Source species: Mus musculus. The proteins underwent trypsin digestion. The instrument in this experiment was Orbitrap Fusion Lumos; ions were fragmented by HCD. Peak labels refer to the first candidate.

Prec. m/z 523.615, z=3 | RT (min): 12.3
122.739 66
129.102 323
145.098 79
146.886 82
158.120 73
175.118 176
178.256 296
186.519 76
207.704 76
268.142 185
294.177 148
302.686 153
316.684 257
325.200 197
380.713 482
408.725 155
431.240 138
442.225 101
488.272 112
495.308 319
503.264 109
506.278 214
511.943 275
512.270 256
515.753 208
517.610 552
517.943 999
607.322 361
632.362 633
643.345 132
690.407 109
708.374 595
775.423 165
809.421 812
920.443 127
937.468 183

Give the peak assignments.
{"175.118": "y1+ +R", "506.278": "y4+ +MVT", "607.322": "y5+ +T", "708.374": "y6+ +T", "809.421": "y7+ +T", "937.468": "y8+ +Q", "495.308": "b4+", "632.362": "b5+ +H", "316.684": "b5++", "380.713": "b6++ +Q", "431.240": "b7++ +T", "488.272": "y4-H2O+", "920.443": "y8-NH3+", "268.142": "b2-NH3+", "517.610": "p-H2O+++", "517.943": "p-NH3+++"}

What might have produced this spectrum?
QRPLHQTTTMVTR
Confidence in the match: 99%
Alternatives: none

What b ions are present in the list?
b4, b5, b6 and b7.

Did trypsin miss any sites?
It has none.